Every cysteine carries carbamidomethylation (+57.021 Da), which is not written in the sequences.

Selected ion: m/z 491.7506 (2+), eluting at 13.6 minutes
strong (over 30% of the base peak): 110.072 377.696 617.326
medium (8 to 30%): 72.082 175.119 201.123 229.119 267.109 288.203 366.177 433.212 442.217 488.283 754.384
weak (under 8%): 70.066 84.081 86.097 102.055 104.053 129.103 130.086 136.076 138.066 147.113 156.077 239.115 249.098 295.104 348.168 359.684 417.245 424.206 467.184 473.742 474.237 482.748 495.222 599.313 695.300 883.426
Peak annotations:
| m/z | ion |
|---|---|
| 72.082 | V immonium |
| 86.097 | L/I immonium |
| 102.055 | E immonium |
| 110.072 | H immonium |
| 175.119 | y1 |
| 201.123 | a2 |
| 229.119 | b2 |
| 239.115 | internal-EH-CO |
| 249.098 | internal-EH-H2O |
| 267.109 | internal-EH |
| 288.203 | y2 |
| 348.168 | b3-H2O |
| 366.177 | b3 |
| 377.696 | y6^2 |
| 417.245 | y3 |
| 433.212 | y7-H2O^2 |
| 442.217 | y7^2 |
| 482.748 | p-H2O^2 |
| 488.283 | y4 |
| 495.222 | b4 |
| 599.313 | y5-H2O |
| 617.326 | y5 |
| 695.300 | b6 |
| 754.384 | y6 |
| 883.426 | y7 |
Best hit: VEHEAELR
Est. probability: 0.99
Close rivals: none in contention
Calculated monoisotopic mass: 981.4880 Da | Error: -1.3 ppm | Intensity explained: 89% | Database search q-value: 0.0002 | Protein: Universal stress protein (F7D13_13200, A0ABX6EJI3) | Residues: 30-37 | Observed mass: 981.487 Da | Stretches of unproven order: none

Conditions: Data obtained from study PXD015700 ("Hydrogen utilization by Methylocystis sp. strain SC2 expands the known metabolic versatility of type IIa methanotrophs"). Sampled organism(s): Methylocystis hydrogenophila. Peptides were produced with trypsin as the protease. For these measurements the instrument was Q Exactive.